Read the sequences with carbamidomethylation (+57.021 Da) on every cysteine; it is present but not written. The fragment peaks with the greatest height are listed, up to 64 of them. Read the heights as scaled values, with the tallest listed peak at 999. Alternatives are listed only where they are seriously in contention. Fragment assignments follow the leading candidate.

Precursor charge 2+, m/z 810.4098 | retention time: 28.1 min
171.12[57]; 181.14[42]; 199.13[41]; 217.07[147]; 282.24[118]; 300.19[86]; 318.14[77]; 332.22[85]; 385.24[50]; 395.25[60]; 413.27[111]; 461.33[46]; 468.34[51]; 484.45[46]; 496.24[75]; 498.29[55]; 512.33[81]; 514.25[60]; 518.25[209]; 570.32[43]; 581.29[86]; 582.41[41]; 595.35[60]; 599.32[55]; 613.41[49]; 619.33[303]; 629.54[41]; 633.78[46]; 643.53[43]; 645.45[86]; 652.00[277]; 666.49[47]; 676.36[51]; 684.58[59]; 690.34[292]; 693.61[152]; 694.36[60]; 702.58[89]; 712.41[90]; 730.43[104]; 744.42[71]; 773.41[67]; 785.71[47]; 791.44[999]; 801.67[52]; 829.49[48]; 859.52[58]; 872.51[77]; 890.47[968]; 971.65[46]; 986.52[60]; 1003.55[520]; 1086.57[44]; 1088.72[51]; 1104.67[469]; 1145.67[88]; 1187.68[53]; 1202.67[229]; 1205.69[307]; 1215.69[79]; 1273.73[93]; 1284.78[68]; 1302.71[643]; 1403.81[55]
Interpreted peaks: 332.22 -> y4+; 461.33 -> y5+; 518.25 -> y6+; 619.33 -> y7+; 690.34 -> y8+; 791.44 -> y9+; 890.47 -> y10+; 1003.55 -> y11+; 1104.67 -> y12+; 1205.69 -> y13+; 1302.71 -> y14+; 652.00 -> y14++; 1403.81 -> y15+; 702.58 -> y15++; 217.07 -> b2+; 318.14 -> b3+; 730.43 -> b7+; 829.49 -> b8+; 773.41 -> y9-H2O+; 872.51 -> y10-H2O+; 986.52 -> y11-NH3+; 1086.57 -> y12-H2O+; 1187.68 -> y13-H2O+; 1284.78 -> y14-H2O+; 693.61 -> y15-H2O++; 199.13 -> b2-H2O+; 300.19 -> b3-H2O+; 498.29 -> b5-H2O+; 599.32 -> b6-H2O+; 712.41 -> b7-H2O+
Assignment: TDTPTTLVTATGEGAGK
How sure: 0.99
Close rivals: none
PTMs: none
Chemical formula: C67H114N18O28
Bond coverage: 12 of 16
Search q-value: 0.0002
Neutral mass: 1618.805 Da
Stretches of unproven order: T1-D2, G14-K17

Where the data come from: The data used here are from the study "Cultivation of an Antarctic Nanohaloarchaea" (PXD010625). The sample: run type: fraction series; organism: Candidatus Nanohaloarchaeum antarcticus with Halorubrum lacusprofundi (enrichment co-culture); material: cells (whole cell protein extract); extract: SDS-PAGE gel slice, in-gel trypsin digest; fraction: gel slice below 52 kDa. The enzyme used for digestion was trypsin. Recorded on Orbitrap Fusion Lumos. Fragment masses are of low resolution, good to about 0.5 m/z.